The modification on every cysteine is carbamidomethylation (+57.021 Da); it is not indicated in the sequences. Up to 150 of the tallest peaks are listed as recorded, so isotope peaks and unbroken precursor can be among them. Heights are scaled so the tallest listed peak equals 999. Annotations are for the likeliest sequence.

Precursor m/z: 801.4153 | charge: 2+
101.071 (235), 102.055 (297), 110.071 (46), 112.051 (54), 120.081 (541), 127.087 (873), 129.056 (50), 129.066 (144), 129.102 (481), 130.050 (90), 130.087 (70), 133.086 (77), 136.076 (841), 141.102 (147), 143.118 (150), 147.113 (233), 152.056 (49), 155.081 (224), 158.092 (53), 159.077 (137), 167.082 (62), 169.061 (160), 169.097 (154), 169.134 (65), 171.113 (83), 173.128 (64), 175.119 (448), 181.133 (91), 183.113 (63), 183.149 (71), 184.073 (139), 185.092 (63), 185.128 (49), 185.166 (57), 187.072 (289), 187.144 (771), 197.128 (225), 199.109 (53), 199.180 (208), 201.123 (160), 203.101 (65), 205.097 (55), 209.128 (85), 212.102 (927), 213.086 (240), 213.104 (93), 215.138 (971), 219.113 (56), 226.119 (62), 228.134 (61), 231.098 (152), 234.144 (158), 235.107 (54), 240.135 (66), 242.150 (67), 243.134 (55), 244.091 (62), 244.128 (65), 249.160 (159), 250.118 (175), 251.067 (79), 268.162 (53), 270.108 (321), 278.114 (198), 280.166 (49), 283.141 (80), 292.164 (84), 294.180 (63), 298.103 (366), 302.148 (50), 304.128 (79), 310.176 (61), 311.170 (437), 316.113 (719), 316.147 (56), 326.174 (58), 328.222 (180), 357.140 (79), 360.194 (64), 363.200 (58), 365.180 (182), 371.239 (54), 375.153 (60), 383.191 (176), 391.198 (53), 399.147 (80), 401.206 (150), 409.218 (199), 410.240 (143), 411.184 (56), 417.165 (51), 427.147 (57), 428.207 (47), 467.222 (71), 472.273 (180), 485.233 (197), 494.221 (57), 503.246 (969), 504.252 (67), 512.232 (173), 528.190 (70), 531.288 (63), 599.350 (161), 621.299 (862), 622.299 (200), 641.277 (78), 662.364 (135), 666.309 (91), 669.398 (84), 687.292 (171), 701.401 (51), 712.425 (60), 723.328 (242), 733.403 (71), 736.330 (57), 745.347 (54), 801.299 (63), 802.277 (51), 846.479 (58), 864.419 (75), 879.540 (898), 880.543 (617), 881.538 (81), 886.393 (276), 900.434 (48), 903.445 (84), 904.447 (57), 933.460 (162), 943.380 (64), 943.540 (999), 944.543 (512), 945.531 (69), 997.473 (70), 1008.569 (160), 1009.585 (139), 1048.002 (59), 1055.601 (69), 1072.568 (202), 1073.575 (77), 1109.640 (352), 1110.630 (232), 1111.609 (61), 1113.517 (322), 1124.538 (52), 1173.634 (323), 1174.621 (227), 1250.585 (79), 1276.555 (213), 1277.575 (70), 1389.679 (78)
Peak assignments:
  175.119 y1 +R
  662.364 y5
  733.403 y6 +A
  846.479 y7 +L
  943.540 y8 +P
  472.273 y8++
  1173.634 y10 +TE
  187.072 b2 +EG
  316.113 b3 +E
  158.092 y1-NH3
  371.239 y3-CH4SO
  879.540 y8-CH4SO
  169.061 b2-H2O
  298.103 b3-H2O
  411.184 b4-H2O
  512.232 b5-H2O
  641.277 b6-H2O
  102.055 a1
  159.077 a2
  101.071 Imm-Q
  880.543 y8-CH4SO isotope
  944.543 y8 isotope
Candidates:
1) EGEITEPLAQVM[+15.9949]LR (confidence 0.99)
Mods: oxidation on M12 | Monoisotopic mass: 1600.8131 Da | Mass error: +1.9 ppm | Explained intensity: 25% | Bond coverage: 8 of 13 | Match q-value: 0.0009

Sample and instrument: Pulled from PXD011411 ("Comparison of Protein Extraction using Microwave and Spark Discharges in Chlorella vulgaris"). Origin (species): Chlorella vulgaris. Sample conditions: material: whole cells; treatment: spark discharge; extract: pellet; time: directly processed. Cleaved with trypsin. Fragment spectra were generated by HCD and measured on Q Exactive.